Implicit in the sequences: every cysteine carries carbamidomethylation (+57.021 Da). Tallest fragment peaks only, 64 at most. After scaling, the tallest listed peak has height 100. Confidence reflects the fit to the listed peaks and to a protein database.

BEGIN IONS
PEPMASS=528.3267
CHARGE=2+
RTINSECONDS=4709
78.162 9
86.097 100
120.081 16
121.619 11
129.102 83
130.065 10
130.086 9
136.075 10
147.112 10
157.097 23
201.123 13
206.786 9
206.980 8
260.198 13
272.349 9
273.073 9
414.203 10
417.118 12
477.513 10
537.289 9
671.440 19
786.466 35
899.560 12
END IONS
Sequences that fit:
- GVLDGLQLLK, firm, 99%
PTMs: none
Theoretical neutral mass: 1054.6386 Da
Bonds covered: 5 of 9
Fragment assignments: 147.11 -> y1 +K; 260.20 -> y2 +L; 671.44 -> y6; 786.47 -> y7 +D; 899.56 -> y8 +L; 157.10 -> b2 +GV; 130.09 -> y1-NH3; 129.10 -> a2; 86.10 -> imm. L/I

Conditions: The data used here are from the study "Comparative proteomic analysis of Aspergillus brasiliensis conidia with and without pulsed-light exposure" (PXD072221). Species: Aspergillus brasiliensis CBS 101740. Experimental condition: strain: CBS 101740; material: conidia; treatment: untreated control; dose: 0 J/cm2. The digesting enzyme was trypsin. Analysis was carried out on Q Exactive HF.